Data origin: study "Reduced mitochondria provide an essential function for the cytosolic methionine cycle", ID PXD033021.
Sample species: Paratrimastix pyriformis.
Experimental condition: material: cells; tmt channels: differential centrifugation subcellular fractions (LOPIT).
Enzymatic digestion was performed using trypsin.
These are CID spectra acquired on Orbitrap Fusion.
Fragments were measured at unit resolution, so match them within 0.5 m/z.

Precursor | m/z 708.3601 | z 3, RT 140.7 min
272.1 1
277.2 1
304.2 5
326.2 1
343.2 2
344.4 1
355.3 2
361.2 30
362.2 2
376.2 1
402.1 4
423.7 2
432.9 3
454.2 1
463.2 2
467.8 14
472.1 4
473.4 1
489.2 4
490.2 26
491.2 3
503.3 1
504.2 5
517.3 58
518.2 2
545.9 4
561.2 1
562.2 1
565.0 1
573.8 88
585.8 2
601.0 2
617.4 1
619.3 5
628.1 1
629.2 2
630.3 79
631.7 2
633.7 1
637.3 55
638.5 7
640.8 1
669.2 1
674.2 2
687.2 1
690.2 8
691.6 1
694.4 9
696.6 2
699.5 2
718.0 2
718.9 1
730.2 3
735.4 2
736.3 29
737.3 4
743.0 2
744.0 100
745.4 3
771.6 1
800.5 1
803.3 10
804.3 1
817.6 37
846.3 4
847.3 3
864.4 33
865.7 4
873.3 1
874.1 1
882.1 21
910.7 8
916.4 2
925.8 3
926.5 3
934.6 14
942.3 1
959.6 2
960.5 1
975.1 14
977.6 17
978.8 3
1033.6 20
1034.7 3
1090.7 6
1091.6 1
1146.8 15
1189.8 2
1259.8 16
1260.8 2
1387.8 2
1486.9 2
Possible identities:
* [+229.1629]-SDNQEMVLIQVFEGER (prob. 99%)
Modified residues: a TMT 6/10/11-plex tag on the N-terminus; Elemental formula: C88[13C]4H148N23[15N]O31S; Calculated monoisotopic mass: 2122.0568 Da; Share of listed intensity explained: 87%; Measured neutral mass: 2122.058 Da; Order taken from the database: S1-E5
Marked peaks: 304.2 [y2]; 361.2 [y3]; 362.2 [y3 M+1]; 432.9 [y7^2+]; 467.8 [b6^2+]; 489.2 [y8^2+]; 490.2 [y4]; 491.2 [y4 M+1]; 517.3 [b7^2+]; 545.9 [y9^2+]; 573.8 [b8^2+]; 619.3 [y5-H2O]; 630.3 [b9^2+]; 637.3 [y5]; 694.4 [b10^2+]; 736.3 [y6]; 737.3 [y6 M+1]; 744.0 [b11^2+]; 803.3 [b5]; 804.3 [b5 M+1]; 817.6 [b12^2+]; 864.4 [y7]; 882.1 [b13^2+]; 910.7 [b14^2+]; 916.4 [b6-H2O]; 934.6 [b6]; 975.1 [b15^2+]; 977.6 [y8]; 978.8 [y8 M+1]; 1033.6 [b7]; 1034.7 [b7 M+1]; 1090.7 [y9]; 1091.6 [y9 M+1]; 1146.8 [b8]; 1259.8 [b9]; 1260.8 [b9 M+1]; 1387.8 [b10]; 1486.9 [b11]